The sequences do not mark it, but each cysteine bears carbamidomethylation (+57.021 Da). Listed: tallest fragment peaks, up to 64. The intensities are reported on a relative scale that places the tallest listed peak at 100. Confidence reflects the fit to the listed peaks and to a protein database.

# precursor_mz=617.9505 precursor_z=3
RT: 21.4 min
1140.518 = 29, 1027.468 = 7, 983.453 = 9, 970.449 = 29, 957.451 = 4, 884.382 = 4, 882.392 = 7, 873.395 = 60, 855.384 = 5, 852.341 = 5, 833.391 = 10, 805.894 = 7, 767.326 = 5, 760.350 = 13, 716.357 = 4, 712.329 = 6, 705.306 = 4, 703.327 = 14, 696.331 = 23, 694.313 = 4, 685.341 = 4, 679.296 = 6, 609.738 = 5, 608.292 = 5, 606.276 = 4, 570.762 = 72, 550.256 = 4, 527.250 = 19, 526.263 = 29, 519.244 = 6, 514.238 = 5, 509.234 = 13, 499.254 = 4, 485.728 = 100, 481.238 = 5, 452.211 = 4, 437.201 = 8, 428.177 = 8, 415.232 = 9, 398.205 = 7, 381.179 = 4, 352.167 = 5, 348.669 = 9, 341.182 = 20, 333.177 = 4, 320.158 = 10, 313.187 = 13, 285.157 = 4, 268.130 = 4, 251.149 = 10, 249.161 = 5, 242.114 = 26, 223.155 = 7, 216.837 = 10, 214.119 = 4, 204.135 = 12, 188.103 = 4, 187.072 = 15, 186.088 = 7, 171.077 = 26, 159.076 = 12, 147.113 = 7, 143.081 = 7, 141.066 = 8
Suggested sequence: GEP(ox)GAVGQP(ox)GPP(ox)GPSGEEGK [leaning]
Precursor neutral mass: 1850.830 Da
Interpreted peaks:
* 147.113 = y1
* 204.135 = y2
* 333.177 = y3
* 519.244 = y5
* 606.276 = y6
* 703.327 = y7
* 352.167 = y7^2+
* 760.350 = y8
* 873.395 = y9
* 437.201 = y9^2+
* 970.449 = y10
* 485.728 = y10^2+
* 1027.468 = y11
* 514.238 = y11^2+
* 1140.518 = y12
* 570.762 = y12^2+
* 833.391 = y18^2+
* 187.072 = b2
* 428.177 = b5
* 527.250 = b6
* 712.329 = b8
* 882.392 = b10
* 855.384 = y9-H2O
* 509.234 = b6-H2O
* 694.313 = b8-H2O
* 159.076 = a2
* 499.254 = a6
* 143.081 = int P(ox)G-CO
* 171.077 = int P(ox)G
* 186.088 = int GQ
* 214.119 = int QP(ox)-CO
* 242.114 = int QP(ox)
* 268.130 = int P(ox)GP
* 285.157 = int VGQ
* 341.182 = int P(ox)GAV
* 381.179 = int P(ox)GPP(ox)
* 398.205 = int VGQP(ox)
* 452.211 = int PP(ox)GPS
* 526.263 = int P(ox)GAVGQ

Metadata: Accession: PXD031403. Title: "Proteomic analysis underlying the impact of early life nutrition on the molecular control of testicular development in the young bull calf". Sample origin: Bos taurus. Recorded for this sample: material: testes parenchyma. Protease for the digest: trypsin. How were the spectra acquired? On Q Exactive, using HCD.